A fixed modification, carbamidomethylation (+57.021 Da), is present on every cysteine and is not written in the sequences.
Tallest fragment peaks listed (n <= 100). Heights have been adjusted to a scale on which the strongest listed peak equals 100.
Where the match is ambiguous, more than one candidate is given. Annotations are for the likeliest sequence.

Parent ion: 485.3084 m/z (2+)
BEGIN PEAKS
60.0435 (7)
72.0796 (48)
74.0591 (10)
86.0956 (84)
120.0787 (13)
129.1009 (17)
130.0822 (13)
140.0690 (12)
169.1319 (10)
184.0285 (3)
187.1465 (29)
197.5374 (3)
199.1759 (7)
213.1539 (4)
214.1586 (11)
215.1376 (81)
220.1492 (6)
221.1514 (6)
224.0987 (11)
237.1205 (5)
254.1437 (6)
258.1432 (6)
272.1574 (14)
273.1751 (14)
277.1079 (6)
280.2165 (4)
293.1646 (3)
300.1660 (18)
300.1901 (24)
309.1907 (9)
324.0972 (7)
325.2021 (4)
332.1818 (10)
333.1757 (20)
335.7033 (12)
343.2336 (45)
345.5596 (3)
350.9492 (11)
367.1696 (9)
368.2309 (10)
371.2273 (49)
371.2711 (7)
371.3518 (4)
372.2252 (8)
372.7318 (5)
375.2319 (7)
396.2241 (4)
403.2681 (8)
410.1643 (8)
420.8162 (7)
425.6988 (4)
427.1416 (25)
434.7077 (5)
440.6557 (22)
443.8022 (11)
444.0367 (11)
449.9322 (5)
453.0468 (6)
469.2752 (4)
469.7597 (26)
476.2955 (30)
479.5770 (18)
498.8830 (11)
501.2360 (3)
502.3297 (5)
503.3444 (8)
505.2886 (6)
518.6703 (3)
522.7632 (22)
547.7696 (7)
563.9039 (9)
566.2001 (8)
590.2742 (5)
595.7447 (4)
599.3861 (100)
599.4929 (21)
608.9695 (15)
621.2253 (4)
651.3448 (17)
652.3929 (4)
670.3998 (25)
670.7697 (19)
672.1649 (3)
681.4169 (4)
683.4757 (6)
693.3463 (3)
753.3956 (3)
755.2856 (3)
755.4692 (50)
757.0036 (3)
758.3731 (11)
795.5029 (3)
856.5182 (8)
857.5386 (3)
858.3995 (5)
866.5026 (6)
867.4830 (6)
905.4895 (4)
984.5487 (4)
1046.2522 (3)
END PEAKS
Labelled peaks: Imm-V (72.08); Imm-T (74.06); Imm-L/I (86.10); a2 (187.15); b2 (215.14); b3-H2O (254.14); internal TGV (258.14); b3 (272.16); y5^2+ (300.19); a4 (343.23); b4 (371.23); p-H2O^2+ (476.30); y4 (502.33); y5 (599.39); y6-NH3 (681.42); y7 (755.47); b8 (795.50); y8 (856.52)
First choice: LTGVPTLIR (confidence 0.98)
Molecular formula: C44H80N12O12
Calculated monoisotopic mass: 968.6019 Da
Mass error: +0.4 ppm
Share of listed intensity explained: 45%
Backbone bonds with an ion: 6 of 8
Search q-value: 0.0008
Protein match: Thioredoxin-like protein Clot (L484_013059, W9QYW1)
Position in protein: 96-104
Precursor neutral mass: 968.602 Da
Residues whose order the peaks leave open: T6-I8

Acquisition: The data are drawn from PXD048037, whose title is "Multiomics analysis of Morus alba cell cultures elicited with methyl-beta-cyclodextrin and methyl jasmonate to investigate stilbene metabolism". The biological source of the sample is Morus alba. Digestion: trypsin. Run on 6550 iFunnel Q-TOF LC/MS, fragmented with CID.